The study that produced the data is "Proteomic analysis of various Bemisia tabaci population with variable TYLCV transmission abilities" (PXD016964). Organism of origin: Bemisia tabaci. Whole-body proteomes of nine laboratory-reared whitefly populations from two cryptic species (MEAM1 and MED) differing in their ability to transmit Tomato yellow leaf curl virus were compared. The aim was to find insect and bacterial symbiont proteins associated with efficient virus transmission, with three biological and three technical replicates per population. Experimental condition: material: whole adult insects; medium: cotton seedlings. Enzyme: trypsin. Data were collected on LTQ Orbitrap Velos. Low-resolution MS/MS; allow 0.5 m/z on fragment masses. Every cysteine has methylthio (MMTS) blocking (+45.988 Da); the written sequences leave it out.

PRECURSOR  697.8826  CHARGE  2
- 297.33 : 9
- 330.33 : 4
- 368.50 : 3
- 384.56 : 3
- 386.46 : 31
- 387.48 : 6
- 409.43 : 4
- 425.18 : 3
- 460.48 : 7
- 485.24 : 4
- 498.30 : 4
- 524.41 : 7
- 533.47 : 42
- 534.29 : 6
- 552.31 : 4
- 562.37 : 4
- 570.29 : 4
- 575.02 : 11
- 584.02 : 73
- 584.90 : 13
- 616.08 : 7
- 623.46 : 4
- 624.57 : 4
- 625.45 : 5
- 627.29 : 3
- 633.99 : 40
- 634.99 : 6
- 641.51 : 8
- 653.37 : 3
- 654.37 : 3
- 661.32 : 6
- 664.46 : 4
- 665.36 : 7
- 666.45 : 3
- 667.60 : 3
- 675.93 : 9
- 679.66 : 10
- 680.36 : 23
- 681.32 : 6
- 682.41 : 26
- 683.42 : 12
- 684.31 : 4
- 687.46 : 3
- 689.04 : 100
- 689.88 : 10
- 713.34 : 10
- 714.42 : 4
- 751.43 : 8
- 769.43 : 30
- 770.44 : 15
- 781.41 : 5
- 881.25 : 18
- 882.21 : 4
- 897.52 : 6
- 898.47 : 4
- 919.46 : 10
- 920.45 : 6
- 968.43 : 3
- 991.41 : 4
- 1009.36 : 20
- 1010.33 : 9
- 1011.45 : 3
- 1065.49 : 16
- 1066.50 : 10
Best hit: [Acetyl]-ADTPAKSPAKPAAK [very strong]
Matched intensity: 65%
Backbone bonds with an ion: 8 of 13
Precursor neutral mass: 1393.751 Da
Marked peaks: 386.46 y4+, 682.41 y7+, 769.43 y8+, 897.52 y9+, 968.43 y10+, 1065.49 y11+, 533.47 y11++, 584.02 y12++, 498.30 b5+, 713.34 b7+, 881.25 b9+, 1009.36 b10+, 665.36 y7-NH3+, 751.43 y8-H2O+, 575.02 y12-H2O++, 991.41 b10-H2O+, 689.04 precursor-H2O++, 387.48 y4+ isotope, 666.45 y7-NH3+ isotope, 683.42 y7+ isotope, 714.42 b7+ isotope, 770.44 y8+ isotope, 882.21 b9+ isotope, 898.47 y9+ isotope, 1010.33 b10+ isotope, 1066.50 y11+ isotope